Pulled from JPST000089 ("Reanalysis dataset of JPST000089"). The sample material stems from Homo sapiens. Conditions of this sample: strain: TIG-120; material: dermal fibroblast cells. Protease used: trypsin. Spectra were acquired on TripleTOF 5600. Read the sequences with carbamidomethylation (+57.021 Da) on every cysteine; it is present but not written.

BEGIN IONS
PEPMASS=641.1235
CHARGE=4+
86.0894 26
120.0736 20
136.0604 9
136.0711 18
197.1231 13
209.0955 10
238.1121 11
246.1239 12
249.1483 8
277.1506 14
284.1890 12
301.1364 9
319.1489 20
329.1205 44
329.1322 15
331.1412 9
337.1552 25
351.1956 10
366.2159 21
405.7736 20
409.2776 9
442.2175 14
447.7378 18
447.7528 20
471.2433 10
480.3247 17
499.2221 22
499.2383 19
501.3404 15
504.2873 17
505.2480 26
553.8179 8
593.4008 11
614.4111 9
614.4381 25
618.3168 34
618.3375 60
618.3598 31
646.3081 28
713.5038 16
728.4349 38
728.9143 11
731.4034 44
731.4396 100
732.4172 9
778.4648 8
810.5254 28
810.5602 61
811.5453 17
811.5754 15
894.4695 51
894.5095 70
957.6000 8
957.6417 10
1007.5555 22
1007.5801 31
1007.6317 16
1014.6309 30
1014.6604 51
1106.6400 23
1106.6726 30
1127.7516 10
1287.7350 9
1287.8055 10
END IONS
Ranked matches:
1. HAQPALLYLVPACIGFPVLVALAK, 0.99
Modified residues: only the fixed ones; Chemical formula: C123H197N29O28S; Calculated monoisotopic mass: 2560.4604 Da; Error: +1.8 ppm; Matched intensity: 37%; Bond coverage: 13 of 23; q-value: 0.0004; Protein's organism: Homo sapiens; Precursor neutral mass: 2560.465 Da
Labelled peaks: 810.5602 y8, 618.3375 b6, 894.4695 b8, 728.4349 y14 2+, 1014.6309 y10, 505.2480 b5, 337.1552 b3, 1106.6400 b10, 1007.5555 b9, 366.2159 b7 2+, 405.7736 y8 2+, 319.1489 b3-H2O, 447.7378 b8 2+, 504.2873 b9 2+, 713.5038 y7, 501.3404 y5, 593.4008 internal-PVLVAL, 209.0955 b4-NH3 2+, 409.2776 internal-PVLV, 331.1412 internal-CIG, 1287.7350 y12, 553.8179 b10 2+, 957.6000 y9